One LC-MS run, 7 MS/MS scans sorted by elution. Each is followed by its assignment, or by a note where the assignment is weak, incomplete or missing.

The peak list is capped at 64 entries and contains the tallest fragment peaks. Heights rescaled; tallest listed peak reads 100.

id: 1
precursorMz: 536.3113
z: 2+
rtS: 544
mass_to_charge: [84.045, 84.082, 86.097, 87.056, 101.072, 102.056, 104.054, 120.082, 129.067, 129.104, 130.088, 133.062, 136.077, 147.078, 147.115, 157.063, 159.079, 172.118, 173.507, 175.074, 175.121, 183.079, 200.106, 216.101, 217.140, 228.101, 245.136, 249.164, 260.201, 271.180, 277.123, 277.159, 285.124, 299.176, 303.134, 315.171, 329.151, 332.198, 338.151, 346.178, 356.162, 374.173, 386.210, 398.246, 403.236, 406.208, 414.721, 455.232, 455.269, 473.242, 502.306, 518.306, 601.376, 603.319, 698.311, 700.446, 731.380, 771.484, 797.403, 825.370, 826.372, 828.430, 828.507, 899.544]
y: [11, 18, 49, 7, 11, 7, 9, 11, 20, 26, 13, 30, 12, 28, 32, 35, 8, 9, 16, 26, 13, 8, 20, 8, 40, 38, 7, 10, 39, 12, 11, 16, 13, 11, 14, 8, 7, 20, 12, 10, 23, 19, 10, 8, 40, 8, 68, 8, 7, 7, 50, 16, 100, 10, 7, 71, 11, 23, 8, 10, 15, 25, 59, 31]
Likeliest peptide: unidentified
Observed mass: 1070.608 Da

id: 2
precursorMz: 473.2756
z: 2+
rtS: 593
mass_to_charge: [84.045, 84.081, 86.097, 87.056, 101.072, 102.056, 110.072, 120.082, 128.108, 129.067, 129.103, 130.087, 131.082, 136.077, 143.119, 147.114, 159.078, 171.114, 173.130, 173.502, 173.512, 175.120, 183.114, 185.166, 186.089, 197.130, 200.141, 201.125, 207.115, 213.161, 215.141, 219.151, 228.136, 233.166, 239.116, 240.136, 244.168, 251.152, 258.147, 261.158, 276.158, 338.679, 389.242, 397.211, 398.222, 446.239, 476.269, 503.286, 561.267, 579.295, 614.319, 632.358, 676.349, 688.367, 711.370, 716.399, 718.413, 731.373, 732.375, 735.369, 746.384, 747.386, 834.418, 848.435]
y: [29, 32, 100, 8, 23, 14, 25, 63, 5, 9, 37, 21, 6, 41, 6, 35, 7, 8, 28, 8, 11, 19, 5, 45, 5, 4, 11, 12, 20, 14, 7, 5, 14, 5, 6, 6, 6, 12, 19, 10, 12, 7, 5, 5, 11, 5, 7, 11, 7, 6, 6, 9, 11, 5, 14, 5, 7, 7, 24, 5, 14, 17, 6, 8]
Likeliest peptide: KTNVNLEK, probability 0.90
Chemical formula: C40H72N12O14
Explained intensity: 34%
Bonds covered: 5 of 7
Taxon: Saccharomyces cerevisiae
Observed mass: 944.537 Da
Order not shown by the fragments: K1-T2, N3-V4
Fragment ions: 84.045 imm E-H2O, 84.081 imm K-NH3, 86.097 imm L/I, 87.056 imm N, 102.056 imm E, 129.103 y1-H2O, 130.087 y1-NH3, 147.114 y1, 258.147 y2-H2O, 276.158 y2, 389.242 y3, 503.286 y4, 716.399 y6

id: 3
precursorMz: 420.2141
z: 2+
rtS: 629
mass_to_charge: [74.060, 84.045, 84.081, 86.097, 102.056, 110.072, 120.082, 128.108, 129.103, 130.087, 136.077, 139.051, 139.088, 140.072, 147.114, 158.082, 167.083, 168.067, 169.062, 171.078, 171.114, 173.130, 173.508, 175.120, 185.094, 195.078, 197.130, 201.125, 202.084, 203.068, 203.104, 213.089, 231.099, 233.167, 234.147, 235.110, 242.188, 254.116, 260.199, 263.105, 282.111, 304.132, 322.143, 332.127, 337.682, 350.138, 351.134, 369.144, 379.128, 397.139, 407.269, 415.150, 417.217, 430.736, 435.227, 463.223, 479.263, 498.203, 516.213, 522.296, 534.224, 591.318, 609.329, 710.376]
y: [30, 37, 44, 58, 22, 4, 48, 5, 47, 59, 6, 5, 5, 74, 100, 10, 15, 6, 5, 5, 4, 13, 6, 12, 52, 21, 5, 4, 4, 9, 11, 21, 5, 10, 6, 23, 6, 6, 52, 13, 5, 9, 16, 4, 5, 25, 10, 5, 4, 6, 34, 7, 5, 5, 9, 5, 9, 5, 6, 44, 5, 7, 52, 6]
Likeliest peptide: none found
Observed mass: 838.414 Da

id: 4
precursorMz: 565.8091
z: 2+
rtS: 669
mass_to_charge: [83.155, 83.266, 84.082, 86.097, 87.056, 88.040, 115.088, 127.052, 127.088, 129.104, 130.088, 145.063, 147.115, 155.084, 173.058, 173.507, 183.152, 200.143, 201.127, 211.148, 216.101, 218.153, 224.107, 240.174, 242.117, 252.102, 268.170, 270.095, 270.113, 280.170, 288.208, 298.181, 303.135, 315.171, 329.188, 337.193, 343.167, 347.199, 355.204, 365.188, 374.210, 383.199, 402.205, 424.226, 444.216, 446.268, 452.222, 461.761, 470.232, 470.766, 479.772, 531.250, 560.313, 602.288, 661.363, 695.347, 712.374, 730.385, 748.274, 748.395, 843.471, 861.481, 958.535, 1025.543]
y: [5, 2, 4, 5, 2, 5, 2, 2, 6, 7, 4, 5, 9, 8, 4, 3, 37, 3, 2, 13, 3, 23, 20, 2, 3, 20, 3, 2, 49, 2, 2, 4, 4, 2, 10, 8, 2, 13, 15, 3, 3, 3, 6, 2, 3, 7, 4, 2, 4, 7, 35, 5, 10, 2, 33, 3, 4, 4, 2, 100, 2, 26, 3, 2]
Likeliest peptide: no reliable match
Observed mass: 1129.604 Da

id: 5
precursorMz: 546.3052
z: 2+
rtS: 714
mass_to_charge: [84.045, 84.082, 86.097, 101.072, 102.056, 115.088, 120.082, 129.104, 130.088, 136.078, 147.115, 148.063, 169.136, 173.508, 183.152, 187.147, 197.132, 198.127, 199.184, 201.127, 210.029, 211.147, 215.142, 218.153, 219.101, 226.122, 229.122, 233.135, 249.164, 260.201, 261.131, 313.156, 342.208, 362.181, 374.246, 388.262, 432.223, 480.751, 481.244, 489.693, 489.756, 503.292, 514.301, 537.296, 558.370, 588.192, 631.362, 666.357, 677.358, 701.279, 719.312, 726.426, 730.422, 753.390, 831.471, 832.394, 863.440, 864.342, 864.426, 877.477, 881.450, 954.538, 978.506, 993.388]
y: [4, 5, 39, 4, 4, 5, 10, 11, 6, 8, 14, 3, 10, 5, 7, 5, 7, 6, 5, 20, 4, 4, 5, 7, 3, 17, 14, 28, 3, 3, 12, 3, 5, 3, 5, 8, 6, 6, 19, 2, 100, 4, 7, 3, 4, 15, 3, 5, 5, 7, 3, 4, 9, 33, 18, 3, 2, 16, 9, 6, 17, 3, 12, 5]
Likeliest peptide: LTSIIDSNTK, probability 0.55 or none of these, probability 0.45
Observed mass: 1090.596 Da
Fragment ions: 84.082 imm K-NH3, 86.097 imm L/I, 129.104 y1-H2O, 130.088 y1-NH3, 147.115 y1, 187.147 a2, 197.132 b2-H2O, 215.142 b2, 342.208 IID internal, 677.358 y6, 877.477 y8
Further peaks fit a co-eluting peptide: IPQSYENLK, charge 2, m/z 546.29; its peaks: 211.147 b2, 260.201 y2, 374.246 y3, 503.292 y4, 666.357 y5, 753.390 y6, 832.394 b7, 881.450 y7, 978.506 y8

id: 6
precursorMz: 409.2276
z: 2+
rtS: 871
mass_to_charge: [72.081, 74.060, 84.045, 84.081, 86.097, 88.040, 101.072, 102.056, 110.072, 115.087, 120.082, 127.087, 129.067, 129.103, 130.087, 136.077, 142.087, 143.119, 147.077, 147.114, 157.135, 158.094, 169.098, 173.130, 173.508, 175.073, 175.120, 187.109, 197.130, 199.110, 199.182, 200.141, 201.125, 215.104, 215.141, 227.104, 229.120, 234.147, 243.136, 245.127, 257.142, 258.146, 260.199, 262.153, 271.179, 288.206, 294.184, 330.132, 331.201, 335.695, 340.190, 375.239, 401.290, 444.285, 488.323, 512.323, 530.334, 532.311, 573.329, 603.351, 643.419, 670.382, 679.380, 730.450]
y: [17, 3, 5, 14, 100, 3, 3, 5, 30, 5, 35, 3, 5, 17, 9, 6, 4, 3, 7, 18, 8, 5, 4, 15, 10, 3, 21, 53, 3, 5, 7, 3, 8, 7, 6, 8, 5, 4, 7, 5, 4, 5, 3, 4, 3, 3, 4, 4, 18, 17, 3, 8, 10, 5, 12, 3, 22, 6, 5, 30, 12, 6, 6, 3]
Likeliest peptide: unassigned
Observed mass: 816.441 Da

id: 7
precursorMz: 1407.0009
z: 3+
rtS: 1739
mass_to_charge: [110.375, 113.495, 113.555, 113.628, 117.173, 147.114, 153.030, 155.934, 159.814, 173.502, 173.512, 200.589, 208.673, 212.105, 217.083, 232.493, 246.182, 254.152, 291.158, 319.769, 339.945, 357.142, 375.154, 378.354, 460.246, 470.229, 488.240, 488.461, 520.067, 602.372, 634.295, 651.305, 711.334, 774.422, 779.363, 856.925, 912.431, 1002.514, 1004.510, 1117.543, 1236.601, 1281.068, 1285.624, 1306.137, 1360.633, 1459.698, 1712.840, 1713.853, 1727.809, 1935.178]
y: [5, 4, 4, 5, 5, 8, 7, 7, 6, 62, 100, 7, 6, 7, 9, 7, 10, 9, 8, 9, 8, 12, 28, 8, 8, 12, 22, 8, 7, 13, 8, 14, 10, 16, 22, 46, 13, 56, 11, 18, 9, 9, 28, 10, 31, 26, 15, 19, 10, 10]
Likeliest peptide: no reliable match
Observed mass: 4217.981 Da

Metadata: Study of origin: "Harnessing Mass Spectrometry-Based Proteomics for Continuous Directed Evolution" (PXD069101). Sample species: Saccharomyces cerevisiae. Sample details: method: nano C18 LC, Orbitrap Fusion DDA, label-free. The digesting enzyme was trypsin. Fragmentation mode: HCD.